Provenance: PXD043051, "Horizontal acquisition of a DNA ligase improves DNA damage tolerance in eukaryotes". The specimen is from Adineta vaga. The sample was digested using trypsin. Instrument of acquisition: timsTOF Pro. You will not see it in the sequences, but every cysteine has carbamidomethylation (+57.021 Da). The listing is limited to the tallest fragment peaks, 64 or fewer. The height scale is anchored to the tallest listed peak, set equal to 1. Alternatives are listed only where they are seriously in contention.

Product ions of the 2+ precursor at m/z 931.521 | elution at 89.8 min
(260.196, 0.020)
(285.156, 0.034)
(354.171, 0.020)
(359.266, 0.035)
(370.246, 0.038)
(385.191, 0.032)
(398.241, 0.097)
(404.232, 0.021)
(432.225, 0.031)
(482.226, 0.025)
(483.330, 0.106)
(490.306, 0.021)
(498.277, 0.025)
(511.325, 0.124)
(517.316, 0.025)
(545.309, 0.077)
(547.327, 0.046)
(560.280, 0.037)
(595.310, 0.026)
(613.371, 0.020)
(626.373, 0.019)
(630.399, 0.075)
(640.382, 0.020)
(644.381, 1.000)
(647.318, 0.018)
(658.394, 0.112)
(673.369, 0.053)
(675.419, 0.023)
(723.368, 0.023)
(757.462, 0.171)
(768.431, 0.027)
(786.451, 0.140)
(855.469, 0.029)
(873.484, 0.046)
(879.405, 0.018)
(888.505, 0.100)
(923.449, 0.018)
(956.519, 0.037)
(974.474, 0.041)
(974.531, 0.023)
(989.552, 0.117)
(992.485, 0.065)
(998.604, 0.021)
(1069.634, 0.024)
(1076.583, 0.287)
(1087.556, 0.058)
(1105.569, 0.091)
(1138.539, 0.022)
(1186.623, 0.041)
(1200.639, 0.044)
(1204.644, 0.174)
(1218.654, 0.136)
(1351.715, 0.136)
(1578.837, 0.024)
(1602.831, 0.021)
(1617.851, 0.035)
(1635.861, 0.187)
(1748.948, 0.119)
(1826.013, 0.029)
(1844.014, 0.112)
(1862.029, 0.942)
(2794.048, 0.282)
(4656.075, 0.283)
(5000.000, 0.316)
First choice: ILGGGLFQSTMIPGMVLK, 0.99
Modified residues: none
Formula: C85H144N20O22S2
Calculated monoisotopic mass: 1861.0205 Da
Matched intensity: 74%
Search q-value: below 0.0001
Observed mass: 1861.027 Da
Fragment matches: y_6 at 644.381 | parent at 1862.029 | y_10 at 1076.583 | y_16 at 1635.861 | y_11 at 1204.644 | y_7 at 757.462 | b_8 at 786.451 | y_12 at 1351.715 | b_12 at 1218.654 | b_6 at 511.325 | y_17 at 1748.948 | y_9 at 989.552 | b_7 at 658.394 | a_6 at 483.330 | y_8 at 888.505 | b_5 at 398.241 | b_11 at 1105.569 | a_7 at 630.399 | b_11-H2O at 1087.556 | b_9 at 873.484 | y_5 at 547.327 | b_12-H2O at 1200.639 | y_11-H2O at 1186.623 | a_5 at 370.246 | b_10-H2O at 956.519 | y_3 at 359.266 | y_16-H2O at 1617.851 | int(LGGG) at 285.156 | int(PGMV) at 385.191 | b_9-H2O at 855.469 | int(PGMVL) at 498.277 | y_15 at 1578.837 | b_10 at 974.531 | y_4 at 490.306 | b_16 at 1602.831 | y_2 at 260.196 | b_7-H2O at 640.382